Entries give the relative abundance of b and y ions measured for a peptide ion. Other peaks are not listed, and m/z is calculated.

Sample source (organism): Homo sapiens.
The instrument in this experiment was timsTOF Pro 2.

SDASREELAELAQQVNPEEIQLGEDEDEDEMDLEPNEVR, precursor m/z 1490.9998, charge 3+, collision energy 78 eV
403.230 45 y3
517.273 46 y4
601.288 28 b11++
614.326 100 y5
636.807 26 b12++
646.279 36 b6
743.368 50 y6
775.322 38 b7
814.400 46 b15++
856.452 41 y7
888.406 17 b8
959.443 26 b9
971.479 40 y8
1088.485 19 b10
1131.471 16 y19++
1231.562 31 y10
1346.589 28 y11
1376.649 33 b25++
1400.665 24 b13
1422.604 37 y24++
1590.659 17 y13
1627.792 34 b15
1741.835 26 b16
1808.274 46 b32++
1929.337 10 b34++

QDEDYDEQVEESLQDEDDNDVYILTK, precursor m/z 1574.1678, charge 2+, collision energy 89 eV
248.160 100 y2
361.245 14 y3
373.135 54 b3
474.329 51 y4
488.162 83 b4
637.392 37 y5
651.226 50 b5
736.460 35 y6
766.253 37 b6
851.487 43 y7
895.295 38 b7
965.530 11 y8
1195.584 24 y10
1439.654 46 y12
1567.712 45 y13

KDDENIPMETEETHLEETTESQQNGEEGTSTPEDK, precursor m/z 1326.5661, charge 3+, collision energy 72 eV
244.129 87 b2
488.235 100 y4
589.283 68 y5
602.242 72 b5
715.326 89 b6
812.378 77 b7
1149.491 60 y11
1431.594 44 b12

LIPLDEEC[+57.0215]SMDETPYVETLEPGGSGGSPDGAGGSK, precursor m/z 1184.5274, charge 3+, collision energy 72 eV
419.225 57 y5
437.312 50 b4
476.246 35 y6
517.231 85 y13++
591.273 66 y7
594.268 100 y15++
688.326 57 y8
715.331 97 y17++
775.358 62 y9
889.401 59 y11
976.433 21 y12
1033.454 63 y13
1057.487 52 b9
1060.493 38 y23++
1090.476 40 y14
1187.529 64 y15
1188.527 58 b10
1303.554 50 b11
1316.571 42 y16
1429.655 20 y17
1432.597 46 b12
1533.645 43 b13
1659.746 27 y19
1719.745 28 y34++
1892.829 9 b16
1921.877 19 y21

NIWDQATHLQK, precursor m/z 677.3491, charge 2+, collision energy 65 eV
228.134 100 b2
275.171 55 y2
388.255 72 y3
525.314 7 y4
626.362 53 y5
657.299 68 b5
966.443 8 b8
1079.527 36 b9
1126.564 57 y9

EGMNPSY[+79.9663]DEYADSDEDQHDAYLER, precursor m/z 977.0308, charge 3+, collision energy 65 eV
175.119 12 y1
187.071 34 b2
209.126 5 y3++
304.162 2 y2
318.112 27 b3
417.246 21 y3
432.155 38 b4
452.220 17 y7++
516.249 15 y8++
529.208 9 b5
573.762 18 y9++
580.309 29 y4
616.240 8 b6
638.284 11 y10++
651.346 100 y5
695.797 10 y11++
739.313 14 y12++
766.373 60 y6
832.345 8 y14++
859.269 7 b7
903.432 25 y7
913.877 8 y15++
974.296 4 b8
978.398 9 y16++
1031.490 51 y8
1035.912 10 y17++
1139.873 5 b19++
1146.517 10 y9
1157.426 16 y18++
1200.942 20 y19++
1249.469 59 y20++
1256.923 8 b21++
1275.560 13 y10
1306.490 10 y21++
1390.587 8 y11
1400.521 6 y23++
1477.619 4 y12
1592.646 7 y13
1654.525 6 b14
1783.568 2 b15

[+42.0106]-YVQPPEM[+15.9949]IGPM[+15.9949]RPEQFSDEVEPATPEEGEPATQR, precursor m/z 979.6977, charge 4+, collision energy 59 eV
303.178 25 y2
404.225 47 y3
475.262 23 y4
557.262 46 y10++
572.315 100 y5
607.786 58 y11++
627.314 20 b5
691.831 63 y13++
701.358 29 y6
756.352 56 y14++
758.379 64 y7
805.886 19 y15++
870.408 16 y16++
887.422 36 y8
971.437 31 y18++
987.958 35 b16++
1016.464 75 y9
1016.476 23 b8
1044.971 23 y19++
1113.517 83 y10
1170.550 24 b10
1214.565 32 y11
1285.602 5 y12
1300.099 28 y23++
1351.609 35 b23++
1382.655 27 y13
1511.697 23 y14
1827.840 28 b15

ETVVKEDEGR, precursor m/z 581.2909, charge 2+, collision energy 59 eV
175.119 89 y1
231.098 69 b2
361.183 52 y3
605.253 100 y5
733.348 55 y6
801.399 9 b7
832.416 17 y7

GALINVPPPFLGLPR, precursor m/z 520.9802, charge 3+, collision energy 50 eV
242.150 75 b3
272.172 98 y2
442.277 67 y4
448.771 98 y8++
555.361 96 y5
568.345 75 b6
665.398 35 b7
702.430 100 y6
799.482 12 y7
896.535 71 y8
993.588 84 y9
1092.656 35 y10